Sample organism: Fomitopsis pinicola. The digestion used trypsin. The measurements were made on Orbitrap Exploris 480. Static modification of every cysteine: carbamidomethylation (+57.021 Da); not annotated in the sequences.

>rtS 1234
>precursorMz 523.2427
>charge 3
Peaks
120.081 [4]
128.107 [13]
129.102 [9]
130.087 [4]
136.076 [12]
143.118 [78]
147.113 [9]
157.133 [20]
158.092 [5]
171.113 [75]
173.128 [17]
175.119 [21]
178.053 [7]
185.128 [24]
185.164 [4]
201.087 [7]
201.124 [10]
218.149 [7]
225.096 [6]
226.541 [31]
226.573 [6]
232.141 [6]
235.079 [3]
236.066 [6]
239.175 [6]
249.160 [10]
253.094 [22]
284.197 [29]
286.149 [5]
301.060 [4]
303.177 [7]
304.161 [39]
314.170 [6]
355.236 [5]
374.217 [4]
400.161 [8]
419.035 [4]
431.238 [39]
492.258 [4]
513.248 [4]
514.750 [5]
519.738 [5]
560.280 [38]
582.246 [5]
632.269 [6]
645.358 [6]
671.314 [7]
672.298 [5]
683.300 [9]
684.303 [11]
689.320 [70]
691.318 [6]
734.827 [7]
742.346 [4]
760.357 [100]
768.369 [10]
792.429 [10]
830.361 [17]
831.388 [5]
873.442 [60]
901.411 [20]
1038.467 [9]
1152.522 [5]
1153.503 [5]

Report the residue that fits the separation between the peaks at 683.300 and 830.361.
The separation is 147.061, consistent with phenylalanine (F) at residue mass 147.068.

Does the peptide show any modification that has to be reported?
No, there is none to report.

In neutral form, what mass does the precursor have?
It is 1566.706 Da, since (m/z − 1.00728) × 3 gives that value.

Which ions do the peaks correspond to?
175.119 is y1, 304.161 is y2, 582.246 is y4, 683.300 is y5, 830.361 is y6, 901.411 is y7, 1038.467 is y8, 519.738 is y8^2, 1152.522 is y9, 684.303 is y11^2, 734.827 is y12^2, 201.124 is b2, 158.092 is y1-17, 286.149 is y2-18, 632.269 is y10-17^2, 173.128 is a2, 120.081 is imm(F), 136.076 is imm(Y)

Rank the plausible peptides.
#1 VTSQNHAFTYDER - 99%
Another precursor seems to contribute: AVLAEEGAAGR, 2+, precursor 522.28. Ions: 171.113 is b2, 232.141 is y2, 284.197 is b3, 303.177 is y3, 355.236 is b4, 374.217 is y4, 431.238 is y5, 560.280 is y6, 689.320 is y7, 760.357 is y8, 873.442 is y9